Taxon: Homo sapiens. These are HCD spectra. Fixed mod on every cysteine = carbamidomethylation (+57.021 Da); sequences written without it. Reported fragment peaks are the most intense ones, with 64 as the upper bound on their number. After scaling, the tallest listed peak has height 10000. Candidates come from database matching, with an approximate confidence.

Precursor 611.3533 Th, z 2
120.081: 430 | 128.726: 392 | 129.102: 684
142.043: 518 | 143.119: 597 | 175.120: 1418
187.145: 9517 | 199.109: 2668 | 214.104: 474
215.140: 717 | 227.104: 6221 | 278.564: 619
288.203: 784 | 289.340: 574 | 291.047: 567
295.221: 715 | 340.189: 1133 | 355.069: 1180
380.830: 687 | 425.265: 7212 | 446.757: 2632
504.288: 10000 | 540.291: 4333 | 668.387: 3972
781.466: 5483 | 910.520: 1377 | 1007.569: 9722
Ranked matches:
1) TIPELKDHLR 99%
Calculated mass: 1220.6877 Da
Cleavages seen: 8 of 9
Measured neutral mass: 1220.692 Da
Fragment ions:
120.081: 430 = ? | 128.726: 392 = ? | 129.102: 684 = ?
142.043: 518 = ? | 143.119: 597 = ? | 175.120: 1418 = y(1)
187.145: 9517 = a(2) | 199.109: 2668 = internal-PE-28 | 214.104: 474 = ?
215.140: 717 = b(2) | 227.104: 6221 = internal-PE | 278.564: 619 = ?
288.203: 784 = y(2) | 289.340: 574 = ? | 291.047: 567 = ?
295.221: 715 = ? | 340.189: 1133 = internal-IPE | 355.069: 1180 = ?
380.830: 687 = ? | 425.265: 7212 = y(3) | 446.757: 2632 = y(7)-18^2+
504.288: 10000 = y(8)^2+ | 540.291: 4333 = y(4) | 668.387: 3972 = y(5)
781.466: 5483 = y(6) | 910.520: 1377 = y(7) | 1007.569: 9722 = y(8)